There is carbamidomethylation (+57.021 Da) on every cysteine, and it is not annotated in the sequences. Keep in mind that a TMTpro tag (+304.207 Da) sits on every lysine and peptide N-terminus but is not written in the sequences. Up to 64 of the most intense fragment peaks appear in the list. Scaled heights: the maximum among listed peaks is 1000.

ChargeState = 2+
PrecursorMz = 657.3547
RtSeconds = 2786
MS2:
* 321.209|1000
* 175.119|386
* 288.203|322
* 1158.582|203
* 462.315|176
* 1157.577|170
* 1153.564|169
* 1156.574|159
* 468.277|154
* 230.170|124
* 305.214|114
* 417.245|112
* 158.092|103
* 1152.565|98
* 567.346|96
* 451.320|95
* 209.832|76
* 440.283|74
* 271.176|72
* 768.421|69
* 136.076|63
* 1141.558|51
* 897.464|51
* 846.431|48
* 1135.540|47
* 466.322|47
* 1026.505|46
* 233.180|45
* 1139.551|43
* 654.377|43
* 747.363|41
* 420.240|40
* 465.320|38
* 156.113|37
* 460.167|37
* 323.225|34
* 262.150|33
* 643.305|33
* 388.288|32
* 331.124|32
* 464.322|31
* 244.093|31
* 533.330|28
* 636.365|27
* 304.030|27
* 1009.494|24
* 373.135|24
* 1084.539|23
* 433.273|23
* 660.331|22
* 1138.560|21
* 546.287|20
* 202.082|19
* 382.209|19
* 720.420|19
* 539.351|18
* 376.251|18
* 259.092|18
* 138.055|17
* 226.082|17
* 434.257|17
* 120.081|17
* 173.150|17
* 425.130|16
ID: AQTYEELR
How sure: 55%
Competing matches: AQTYELER (20%)
The peaks leave doubt about the order of one residue pair.
Measured neutral mass: 1312.695 Da
Annotated peaks, assuming the first:
- imm. Y, 136.076
- y1-NH3, 158.092
- y1, 175.119
- y2-NH3, 271.176
- y2, 288.203
- tag ion, 305.214
- b1, 376.251
- y3, 417.245
- y4, 546.287
- b4, 768.421
- b5, 897.464
- b6, 1026.505

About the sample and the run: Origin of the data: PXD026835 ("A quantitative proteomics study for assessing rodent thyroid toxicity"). The analysed material came from Rattus norvegicus. The sample: strain: Wistar (RjHan:WI), male; material: liver; fraction: 2. Digestion was done with trypsin. Acquisition: HCD on Q Exactive HF.